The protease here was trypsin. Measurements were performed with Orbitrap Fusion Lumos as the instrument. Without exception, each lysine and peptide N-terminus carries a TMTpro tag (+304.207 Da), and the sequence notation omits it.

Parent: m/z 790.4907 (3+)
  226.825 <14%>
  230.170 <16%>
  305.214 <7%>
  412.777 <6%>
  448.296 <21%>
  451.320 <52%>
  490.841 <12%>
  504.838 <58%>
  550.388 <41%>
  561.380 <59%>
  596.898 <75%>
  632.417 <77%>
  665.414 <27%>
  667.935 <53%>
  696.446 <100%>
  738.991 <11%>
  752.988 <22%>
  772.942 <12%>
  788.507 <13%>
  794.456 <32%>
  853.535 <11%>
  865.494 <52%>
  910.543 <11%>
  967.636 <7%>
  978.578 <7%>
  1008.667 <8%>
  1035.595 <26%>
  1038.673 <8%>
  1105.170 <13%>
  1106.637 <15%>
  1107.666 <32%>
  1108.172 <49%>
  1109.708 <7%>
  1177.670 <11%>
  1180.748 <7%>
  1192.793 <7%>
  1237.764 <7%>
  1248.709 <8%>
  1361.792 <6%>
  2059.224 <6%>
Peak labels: 451.32 y(1) +K, 550.39 y(2) +V, 665.41 y(3) +D, 794.46 y(4) +E, 865.49 y(5) +A, 978.58 y(6) +I, 1035.60 y(7) +G, 1106.64 y(8) +A, 1177.67 y(9) +A, 1248.71 y(10) +A, 1361.79 y(11) +L, 412.78 b(2)²⁺ +SK, 448.30 b(3)²⁺ +A, 1008.67 b(4) +I, 504.84 b(4)²⁺, 561.38 b(5)²⁺ +L, 1192.79 b(6) +A, 596.90 b(6)²⁺, 632.42 b(7)²⁺ +A, 667.94 b(8)²⁺ +A, 696.45 b(9)²⁺ +G, 752.99 b(10)²⁺ +I, 788.51 b(11)²⁺ +A, 910.54 b(13)²⁺ +ED, 305.21 intact tag
Top hit: SKAILAAAGIAEDVK
ID confidence: very strong, 99%
Next best: -
Modified residues: only the fixed ones
Calculated mass: 2368.4511 Da
Matched intensity: 79%
Bond coverage: 13 of 14
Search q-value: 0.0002
Neutral mass: 2368.450 Da